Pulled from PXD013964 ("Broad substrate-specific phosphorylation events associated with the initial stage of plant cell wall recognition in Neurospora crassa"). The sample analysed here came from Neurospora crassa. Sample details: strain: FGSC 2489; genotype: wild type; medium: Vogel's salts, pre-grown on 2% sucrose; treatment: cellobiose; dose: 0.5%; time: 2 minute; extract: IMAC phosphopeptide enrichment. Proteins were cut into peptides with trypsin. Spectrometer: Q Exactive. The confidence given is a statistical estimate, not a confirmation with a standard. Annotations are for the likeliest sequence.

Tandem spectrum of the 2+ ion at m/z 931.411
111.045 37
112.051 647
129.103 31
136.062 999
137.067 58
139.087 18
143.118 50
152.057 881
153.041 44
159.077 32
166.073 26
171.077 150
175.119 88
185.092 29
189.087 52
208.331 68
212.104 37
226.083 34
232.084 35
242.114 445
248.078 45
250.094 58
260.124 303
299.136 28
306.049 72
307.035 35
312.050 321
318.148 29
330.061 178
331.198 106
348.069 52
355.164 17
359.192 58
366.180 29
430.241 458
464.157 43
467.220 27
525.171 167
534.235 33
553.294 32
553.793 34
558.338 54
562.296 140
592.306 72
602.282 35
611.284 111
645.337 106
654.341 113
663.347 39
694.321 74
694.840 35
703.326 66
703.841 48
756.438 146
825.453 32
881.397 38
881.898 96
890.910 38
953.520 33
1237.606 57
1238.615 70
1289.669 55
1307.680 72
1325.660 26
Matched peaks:
175.12 → y1
430.24 → y4
558.34 → y5
756.44 → y7
189.09 → b2
260.12 → b3
359.19 → b4
825.45 → y8-H3PO4
953.52 → y10-H3PO4
611.28 → y12-H3PO4(2+)
703.33 → y14-H3PO4(2+)
171.08 → b2-H2O
242.11 → b3-H2O
331.20 → a4
Top hit: TSAVPSS(+79.97)TGAS(+79.97)PTKPSAR, probability 45% or TSAVPSST(+79.97)GAS(+79.97)PTKPSAR, probability 35% or TSAVPS(+79.97)STGAS(+79.97)PTKPSAR, probability 15%
Protein match: ELK domain-containing protein (NCU04826, Q7S6K9)